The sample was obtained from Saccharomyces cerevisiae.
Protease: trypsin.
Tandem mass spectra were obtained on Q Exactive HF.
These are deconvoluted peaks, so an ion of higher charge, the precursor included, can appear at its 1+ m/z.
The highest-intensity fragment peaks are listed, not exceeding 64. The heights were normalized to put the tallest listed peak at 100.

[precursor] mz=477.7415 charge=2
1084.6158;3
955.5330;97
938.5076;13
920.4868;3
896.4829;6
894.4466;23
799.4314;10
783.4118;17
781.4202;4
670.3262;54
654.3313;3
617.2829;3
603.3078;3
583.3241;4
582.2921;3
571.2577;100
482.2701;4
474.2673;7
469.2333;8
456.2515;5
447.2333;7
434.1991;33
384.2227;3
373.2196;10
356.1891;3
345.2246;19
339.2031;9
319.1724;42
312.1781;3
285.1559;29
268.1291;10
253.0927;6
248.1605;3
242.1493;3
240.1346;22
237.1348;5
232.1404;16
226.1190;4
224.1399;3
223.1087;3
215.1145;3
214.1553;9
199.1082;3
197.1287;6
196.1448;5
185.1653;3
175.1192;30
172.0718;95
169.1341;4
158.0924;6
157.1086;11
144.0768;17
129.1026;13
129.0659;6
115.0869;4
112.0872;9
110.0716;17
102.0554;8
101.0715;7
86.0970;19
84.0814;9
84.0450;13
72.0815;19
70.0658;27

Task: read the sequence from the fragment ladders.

The precursor, m/z 477.7415 with charge state 2+, has neutral mass 953.468 Da.

y series, reading in from the C-terminus, initial value water plus a proton (19.018):
y1 175.1192: +156.1014 = R
y2 232.1404: +57.0212 = G
y3 319.1724: +87.0320 = S
y4 434.1991: +115.0267 = D
y5 571.2577: +137.0586 = H
y6 670.3262: +99.0685 = V
y7 783.4118: +113.0856 = L/I
Between the last y ion and the whole peptide (MH+): 171.06 = a mass that would fit G + N

The b series goes from the N-terminus, and its starting value is a proton (1.007):
b ion 172.0718: +171.0645 = a mass that would fit G + N
b ion 285.1559: +113.0841 = L/I
b ion 384.2227: +99.0668 = V

Result: [171.0645]LVHDSGR, incomplete where a mass is shown. L is written for L/I.

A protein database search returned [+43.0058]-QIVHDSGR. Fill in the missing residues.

The gap of 171.0645 is [+43.0058]-Q, calculated 171.064.
Peptide mass: 953.468 Da (calculated).

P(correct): 90%
Annotation: 72.0815 = imm. V; 84.0450 = imm. Q-17; 86.0970 = imm. L/I; 101.0715 = imm. Q; 110.0716 = imm. H; 112.0872 = imm. R-17; 144.0768 = a1; 157.1086 = y1-18; 158.0924 = y1-17; 172.0718 = b1; 175.1192 = y1; 215.1145 = y2-17; 232.1404 = y2; 237.1348 = internal VH; 253.0927 = internal HD; 268.1291 = b2-17; 285.1559 = b2; 319.1724 = y3; 384.2227 = b3; 434.1991 = y4; 571.2577 = y5; 670.3262 = y6; 783.4118 = y7